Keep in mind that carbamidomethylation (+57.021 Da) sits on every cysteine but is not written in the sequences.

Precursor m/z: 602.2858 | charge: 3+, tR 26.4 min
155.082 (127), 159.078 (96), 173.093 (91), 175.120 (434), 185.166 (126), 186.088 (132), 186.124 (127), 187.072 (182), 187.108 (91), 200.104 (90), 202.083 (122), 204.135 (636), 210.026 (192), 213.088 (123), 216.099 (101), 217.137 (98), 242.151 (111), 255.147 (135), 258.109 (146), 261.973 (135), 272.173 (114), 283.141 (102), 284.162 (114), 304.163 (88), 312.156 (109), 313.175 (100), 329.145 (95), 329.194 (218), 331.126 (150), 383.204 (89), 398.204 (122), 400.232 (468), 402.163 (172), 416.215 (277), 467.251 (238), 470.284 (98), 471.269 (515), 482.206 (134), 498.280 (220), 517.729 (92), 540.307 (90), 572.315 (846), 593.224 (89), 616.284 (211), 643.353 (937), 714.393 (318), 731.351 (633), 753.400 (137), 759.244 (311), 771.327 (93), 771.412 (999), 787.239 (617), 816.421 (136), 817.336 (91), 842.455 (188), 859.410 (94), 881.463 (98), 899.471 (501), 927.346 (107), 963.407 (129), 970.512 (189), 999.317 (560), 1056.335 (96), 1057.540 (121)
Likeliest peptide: SGGEASTSASAGAGAATAAGPR - 0.99
Elemental formula: C70H117N25O31; Calculated monoisotopic mass: 1803.8347 Da; Backbone bonds with an ion: 17 of 21; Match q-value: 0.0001; Neutral mass: 1803.836 Da; Order not shown by the fragments: S6-A9
Matched peaks: {"int. GP": 155.082, "int. AS": 159.078, "int. AT": 173.093, "y1": 175.120, "int. GAG": 186.088, "int. GE": 187.072, "int. AGA": 200.104, "b3": 202.083, "int. SAG": 216.099, "y2-NH3": 255.147, "int. GEA": 258.109, "y2": 272.173, "y7-H2O²⁺": 313.175, "y3": 329.194, "b4": 331.126, "y4-NH3": 383.204, "y4": 400.232, "b5": 402.163, "y5": 471.269, "y6": 572.315, "y7": 643.353, "y8": 714.393, "y9-H2O": 753.400, "y9": 771.412, "b10-H2O": 817.336, "y10": 842.455, "y21²⁺": 859.410, "y11-H2O": 881.463, "y11": 899.471, "b12": 963.407, "y12": 970.512, "y13": 1057.540}

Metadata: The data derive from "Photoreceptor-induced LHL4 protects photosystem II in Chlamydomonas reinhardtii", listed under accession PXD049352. Sampled organism(s): Chlamydomonas reinhardtii. enzyme=trypsin. Spectra were acquired on Orbitrap Exploris 480.